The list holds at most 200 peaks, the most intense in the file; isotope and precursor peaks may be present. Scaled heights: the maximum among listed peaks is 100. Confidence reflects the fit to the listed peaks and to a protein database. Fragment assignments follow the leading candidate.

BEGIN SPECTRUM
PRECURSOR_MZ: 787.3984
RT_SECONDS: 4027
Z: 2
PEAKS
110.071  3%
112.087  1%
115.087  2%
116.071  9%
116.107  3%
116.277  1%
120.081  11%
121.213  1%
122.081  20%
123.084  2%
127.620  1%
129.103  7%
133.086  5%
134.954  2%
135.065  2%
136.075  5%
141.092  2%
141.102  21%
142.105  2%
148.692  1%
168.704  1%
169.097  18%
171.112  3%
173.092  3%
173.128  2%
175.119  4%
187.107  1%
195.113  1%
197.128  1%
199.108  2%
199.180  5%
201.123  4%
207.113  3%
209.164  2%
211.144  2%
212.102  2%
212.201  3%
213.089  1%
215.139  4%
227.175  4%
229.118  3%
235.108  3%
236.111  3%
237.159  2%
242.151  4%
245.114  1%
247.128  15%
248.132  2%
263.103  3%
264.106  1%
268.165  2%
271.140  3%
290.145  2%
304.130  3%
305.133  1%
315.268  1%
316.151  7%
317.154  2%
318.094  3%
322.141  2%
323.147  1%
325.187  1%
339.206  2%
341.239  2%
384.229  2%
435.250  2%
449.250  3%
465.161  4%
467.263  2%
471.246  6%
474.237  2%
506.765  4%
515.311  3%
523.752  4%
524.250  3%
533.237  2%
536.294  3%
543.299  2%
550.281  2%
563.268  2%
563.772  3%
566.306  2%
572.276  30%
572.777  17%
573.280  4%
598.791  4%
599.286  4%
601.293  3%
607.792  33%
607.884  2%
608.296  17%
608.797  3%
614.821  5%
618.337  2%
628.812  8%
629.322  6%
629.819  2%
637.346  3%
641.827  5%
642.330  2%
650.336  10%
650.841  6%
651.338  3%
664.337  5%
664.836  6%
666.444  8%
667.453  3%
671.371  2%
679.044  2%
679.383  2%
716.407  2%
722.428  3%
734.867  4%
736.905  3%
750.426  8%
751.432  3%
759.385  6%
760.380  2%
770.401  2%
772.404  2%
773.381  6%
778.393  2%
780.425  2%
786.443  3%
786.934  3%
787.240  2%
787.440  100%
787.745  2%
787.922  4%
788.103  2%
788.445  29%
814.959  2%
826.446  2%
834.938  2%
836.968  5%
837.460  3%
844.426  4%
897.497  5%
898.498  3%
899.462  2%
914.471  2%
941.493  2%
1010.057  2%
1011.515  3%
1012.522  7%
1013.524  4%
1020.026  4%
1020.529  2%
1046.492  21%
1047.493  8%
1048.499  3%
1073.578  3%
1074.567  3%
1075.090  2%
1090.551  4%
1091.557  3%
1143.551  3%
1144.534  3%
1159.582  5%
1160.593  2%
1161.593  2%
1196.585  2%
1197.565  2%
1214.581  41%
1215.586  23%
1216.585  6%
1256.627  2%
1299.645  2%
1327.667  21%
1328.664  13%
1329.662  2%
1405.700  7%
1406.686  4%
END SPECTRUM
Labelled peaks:
mz,ion
1214.581,b11
607.792,b11²⁺
1215.586,b11 isotope
1327.667,b12
141.102,a2
169.097,b2
608.296,b11²⁺ isotope
247.128,y2
1328.664,b12 isotope
120.081,immonium F
750.426,b7
316.151,internal-SDL
1012.522,b9
1405.700,y12
1216.585,b11 2nd isotope
664.836,b12²⁺ isotope
664.337,b12²⁺
897.497,b8
598.791,b11-H2O²⁺
1013.524,b9 isotope
506.765,b9²⁺
465.161,internal-FDSD
536.294,b5
608.797,b11²⁺ 2nd isotope
751.432,b7 isotope
449.250,b8²⁺
722.428,a7
318.094,internal-DSD
898.498,b8 isotope
637.346,b6
229.118,y2-H2O
142.105,a2 isotope
1197.565,b11-NH3
1329.662,b12 2nd isotope
550.281,b10²⁺
248.132,y2 isotope
566.306,internal-PPNRT
778.393,prec-H2O²⁺
317.154,internal-SDL isotope
112.087,immonium R-NH3
Suggested sequence: APPNRTIFDSDLID
Posterior probability: 99%
Modifications: none | Precursor error: +2.5 ppm | Bond coverage: 9 of 13 | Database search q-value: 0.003 | Organism: Homo sapiens | Precursor neutral mass: 1572.782 Da | Residues the ladder does not order: A1-P2, P3-R5, I13-D14

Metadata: The specimen is from Homo sapiens. Experimental condition: material: EBV-transformed B cell line, HLA-DQ peptidome. Which protease was used? None; the peptides were measured undigested. Instrument = Q Exactive; fragmentation = HCD.